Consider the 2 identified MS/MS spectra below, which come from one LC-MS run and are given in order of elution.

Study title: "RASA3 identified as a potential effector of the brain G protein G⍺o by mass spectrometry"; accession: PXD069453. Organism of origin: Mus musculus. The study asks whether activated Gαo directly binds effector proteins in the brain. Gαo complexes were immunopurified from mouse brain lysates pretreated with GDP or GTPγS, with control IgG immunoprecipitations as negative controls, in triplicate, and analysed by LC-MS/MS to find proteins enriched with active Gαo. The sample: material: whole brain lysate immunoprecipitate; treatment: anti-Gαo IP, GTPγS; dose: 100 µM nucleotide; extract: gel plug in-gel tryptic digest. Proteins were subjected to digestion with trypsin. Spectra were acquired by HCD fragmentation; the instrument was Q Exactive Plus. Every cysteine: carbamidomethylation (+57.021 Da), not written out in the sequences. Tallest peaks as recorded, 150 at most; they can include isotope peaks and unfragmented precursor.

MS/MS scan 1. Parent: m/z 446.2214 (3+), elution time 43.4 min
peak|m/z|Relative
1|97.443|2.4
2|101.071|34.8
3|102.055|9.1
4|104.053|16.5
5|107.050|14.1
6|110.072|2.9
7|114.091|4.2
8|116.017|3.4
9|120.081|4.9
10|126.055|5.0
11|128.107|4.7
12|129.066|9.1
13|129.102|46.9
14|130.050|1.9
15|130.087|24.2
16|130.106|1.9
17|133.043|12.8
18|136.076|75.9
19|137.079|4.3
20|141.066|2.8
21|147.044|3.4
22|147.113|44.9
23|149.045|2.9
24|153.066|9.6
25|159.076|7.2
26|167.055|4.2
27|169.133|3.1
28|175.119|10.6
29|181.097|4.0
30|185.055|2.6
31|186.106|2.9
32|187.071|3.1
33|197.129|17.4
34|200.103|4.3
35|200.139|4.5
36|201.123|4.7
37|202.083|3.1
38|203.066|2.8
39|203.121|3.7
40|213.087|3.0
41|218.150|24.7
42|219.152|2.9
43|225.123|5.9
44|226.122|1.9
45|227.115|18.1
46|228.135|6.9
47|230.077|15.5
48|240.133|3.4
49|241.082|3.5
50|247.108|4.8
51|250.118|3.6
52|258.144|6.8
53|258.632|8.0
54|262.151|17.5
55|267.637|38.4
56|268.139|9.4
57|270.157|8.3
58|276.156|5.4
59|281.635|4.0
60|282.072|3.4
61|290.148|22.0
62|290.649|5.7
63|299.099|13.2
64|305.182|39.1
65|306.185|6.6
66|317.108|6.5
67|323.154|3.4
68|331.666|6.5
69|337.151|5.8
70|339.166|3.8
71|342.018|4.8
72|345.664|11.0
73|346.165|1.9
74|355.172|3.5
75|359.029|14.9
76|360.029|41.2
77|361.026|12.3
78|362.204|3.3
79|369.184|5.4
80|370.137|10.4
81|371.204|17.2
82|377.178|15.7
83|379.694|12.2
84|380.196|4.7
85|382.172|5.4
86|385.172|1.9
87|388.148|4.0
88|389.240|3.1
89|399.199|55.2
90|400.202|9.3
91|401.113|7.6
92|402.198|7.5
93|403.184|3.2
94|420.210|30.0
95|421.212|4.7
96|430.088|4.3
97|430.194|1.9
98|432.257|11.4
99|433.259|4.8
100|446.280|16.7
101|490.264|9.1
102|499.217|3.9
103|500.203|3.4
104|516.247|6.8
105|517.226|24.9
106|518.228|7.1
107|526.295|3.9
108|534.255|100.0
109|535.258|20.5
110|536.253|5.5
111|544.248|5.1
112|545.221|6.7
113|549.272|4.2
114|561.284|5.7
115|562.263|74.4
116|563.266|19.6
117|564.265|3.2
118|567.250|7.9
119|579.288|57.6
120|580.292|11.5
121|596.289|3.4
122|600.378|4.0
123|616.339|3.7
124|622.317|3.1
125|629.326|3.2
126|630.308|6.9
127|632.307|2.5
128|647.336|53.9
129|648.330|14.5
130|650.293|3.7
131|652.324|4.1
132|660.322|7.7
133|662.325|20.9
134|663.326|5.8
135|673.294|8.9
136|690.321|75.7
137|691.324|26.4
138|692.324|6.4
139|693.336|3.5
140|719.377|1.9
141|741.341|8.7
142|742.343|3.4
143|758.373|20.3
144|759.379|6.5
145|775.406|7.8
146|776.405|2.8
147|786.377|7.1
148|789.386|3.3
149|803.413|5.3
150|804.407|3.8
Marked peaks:
534.26  y5
136.08  imm(Y)
690.32  b5
562.26  b4
399.20  b3
647.34  y6
129.10  y1-H2O
147.11  y1
305.18  y3
101.07  imm(Q)
420.21  y4
691.32  b5 13C
517.23  y5-NH3
218.15  y2
130.09  y1-NH3
662.33  a5
535.26  y5 13C
758.37  y7-NH3
563.27  b4 13C
371.20  a3
230.08  int. ND
299.10  int. NDS-H2O
345.66  b5++
400.20  b3 13C
102.06  imm(E)
673.29  b5-NH3
270.16  b2
775.41  a6
402.20  y4-H2O
159.08  int. SA
786.38  b6-NH3
518.23  y5-NH3 13C
630.31  y6-NH3
228.14  int. LN
516.25  y5-H2O
306.19  y3 13C
317.11  int. NDS
759.38  y7-NH3 13C
692.32  b5 13C2
337.15  b5-NH3++
663.33  a5 13C
382.17  b3-NH3
803.41  b6
544.25  b4-H2O
421.21  y4 13C
201.12  y2-NH3
200.14  y2-H2O
200.10  b3++
137.08  imm(Y) 13C
281.64  b4++
388.15  int. NDSA
564.27  b4 13C2
403.18  y4-NH3
629.33  y6-H2O
202.08  int. ND-CO
219.15  y2 13C
203.07  int. DS
141.07  int. SA-H2O
776.41  a6 13C
185.06  int. DS-H2O
430.19  int. LNDS
130.11  y1-H2O 13C
346.17  b5++ 13C
Top hit: (+26)-SREYQLNDSAK 90%
Modified residues: an acetaldehyde adduct on the N-terminus; Measured neutral mass: 1335.642 Da; Order not shown by the fragments: S1-R2

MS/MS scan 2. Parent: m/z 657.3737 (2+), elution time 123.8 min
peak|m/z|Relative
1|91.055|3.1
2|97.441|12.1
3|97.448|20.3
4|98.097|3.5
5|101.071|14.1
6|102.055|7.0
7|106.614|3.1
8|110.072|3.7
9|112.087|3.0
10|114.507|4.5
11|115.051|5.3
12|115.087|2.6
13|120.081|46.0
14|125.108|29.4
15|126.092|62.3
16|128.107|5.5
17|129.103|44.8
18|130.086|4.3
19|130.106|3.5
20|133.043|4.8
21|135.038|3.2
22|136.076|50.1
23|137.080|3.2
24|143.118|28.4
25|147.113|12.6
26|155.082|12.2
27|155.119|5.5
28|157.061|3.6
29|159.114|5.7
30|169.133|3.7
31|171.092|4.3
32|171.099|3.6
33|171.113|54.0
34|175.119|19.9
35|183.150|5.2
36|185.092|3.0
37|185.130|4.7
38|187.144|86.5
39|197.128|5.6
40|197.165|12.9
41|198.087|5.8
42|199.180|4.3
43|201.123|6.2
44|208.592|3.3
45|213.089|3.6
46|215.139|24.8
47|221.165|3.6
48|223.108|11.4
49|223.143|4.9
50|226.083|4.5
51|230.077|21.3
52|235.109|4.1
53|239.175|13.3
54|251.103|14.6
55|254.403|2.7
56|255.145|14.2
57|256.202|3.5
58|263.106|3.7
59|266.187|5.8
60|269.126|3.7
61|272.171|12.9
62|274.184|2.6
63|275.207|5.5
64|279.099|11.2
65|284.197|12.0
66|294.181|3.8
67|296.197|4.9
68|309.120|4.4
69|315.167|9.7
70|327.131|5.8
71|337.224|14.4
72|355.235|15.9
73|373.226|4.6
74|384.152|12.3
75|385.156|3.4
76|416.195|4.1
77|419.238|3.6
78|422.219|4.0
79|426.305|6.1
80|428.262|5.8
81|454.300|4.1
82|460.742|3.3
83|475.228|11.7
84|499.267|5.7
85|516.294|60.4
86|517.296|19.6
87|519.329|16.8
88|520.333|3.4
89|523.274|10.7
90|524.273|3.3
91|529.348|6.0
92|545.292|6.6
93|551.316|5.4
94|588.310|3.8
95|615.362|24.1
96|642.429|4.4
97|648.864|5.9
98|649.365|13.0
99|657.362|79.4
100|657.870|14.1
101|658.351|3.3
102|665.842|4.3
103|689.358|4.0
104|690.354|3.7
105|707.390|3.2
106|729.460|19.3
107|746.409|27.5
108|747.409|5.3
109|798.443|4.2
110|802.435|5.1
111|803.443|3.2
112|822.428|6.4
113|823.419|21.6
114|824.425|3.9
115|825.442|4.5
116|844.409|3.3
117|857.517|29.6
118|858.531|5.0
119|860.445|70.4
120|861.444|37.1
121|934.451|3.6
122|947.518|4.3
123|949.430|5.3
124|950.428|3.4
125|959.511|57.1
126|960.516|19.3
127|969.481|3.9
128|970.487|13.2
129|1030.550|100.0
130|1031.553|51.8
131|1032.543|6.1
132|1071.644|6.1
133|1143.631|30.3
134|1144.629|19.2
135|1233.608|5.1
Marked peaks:
1030.55  y9
860.45  y7
516.29  y4
959.51  y8
171.11  b1
1031.55  y9 13C
120.08  imm(F)
861.44  y7 13C
1143.63  y10
143.12  a1
746.41  y6
615.36  y5
175.12  y1
517.30  y4 13C
960.52  y8 13C
1144.63  y10 13C
355.24  b3
337.22  b3-H2O
255.15  y2-NH3
272.17  y2
284.20  b2
426.31  a4
648.86  precursor-NH3++
266.19  b2-H2O
499.27  y4-NH3
197.13  int. VP
551.32  b5-NH3
747.41  y6 13C
185.13  int. LA
416.20  int. AVNM
454.30  b4
169.13  int. VP-CO
419.24  y3
256.20  a2
112.09  imm(R-NH3)
Top hit: (ac)-KLAVNMVPFPR 85%; alternatively another sequence or form 15%
Modified residues: acetylation on the N-terminus; Measured neutral mass: 1312.733 Da; Order not shown by the fragments: none